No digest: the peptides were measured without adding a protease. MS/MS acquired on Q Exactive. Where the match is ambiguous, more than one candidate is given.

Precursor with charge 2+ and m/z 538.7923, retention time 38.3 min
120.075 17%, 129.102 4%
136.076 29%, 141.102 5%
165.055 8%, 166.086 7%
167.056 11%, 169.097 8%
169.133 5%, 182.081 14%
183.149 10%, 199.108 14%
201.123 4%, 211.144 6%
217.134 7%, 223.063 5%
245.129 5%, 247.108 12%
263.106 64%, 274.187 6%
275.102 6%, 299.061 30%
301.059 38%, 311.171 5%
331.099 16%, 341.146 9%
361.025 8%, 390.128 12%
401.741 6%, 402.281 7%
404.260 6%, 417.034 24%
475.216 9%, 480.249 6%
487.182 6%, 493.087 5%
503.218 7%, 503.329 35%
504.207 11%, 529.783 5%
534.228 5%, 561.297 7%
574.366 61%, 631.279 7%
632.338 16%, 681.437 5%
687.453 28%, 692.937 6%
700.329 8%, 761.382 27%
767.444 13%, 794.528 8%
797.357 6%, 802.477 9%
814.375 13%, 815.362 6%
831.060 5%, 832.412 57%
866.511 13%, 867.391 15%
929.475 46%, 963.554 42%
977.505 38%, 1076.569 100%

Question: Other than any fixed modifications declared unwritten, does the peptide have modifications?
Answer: Yes (cyclisation to pyroglutamate on the N-terminus).

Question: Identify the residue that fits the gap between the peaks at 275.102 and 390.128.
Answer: The spacing of 115.026 matches aspartate (D), whose residue mass is 115.027.

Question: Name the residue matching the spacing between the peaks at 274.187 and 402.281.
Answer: Observed 128.094, residue mass 128.095, matched to lysine (K).

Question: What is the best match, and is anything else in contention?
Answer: (pyro)-QYDLATKRV
Certainty: firm

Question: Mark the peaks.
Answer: 136.076 Y immonium, 247.108 a2, 274.187 y2, 275.102 b2, 390.128 b3, 401.741 y7++, 402.281 y3, 480.249 b8++, 503.329 y4, 529.783 precursor-H2O++, 574.366 y5, 687.453 y6, 802.477 y7, 1076.569 precursor
Further peaks fit a co-eluting peptide: FPAEAGRDTL, charge 2, m/z 538.78; its peaks: 245.129 b2, 561.297 y5, 632.338 y6, 761.382 y7, 832.412 y8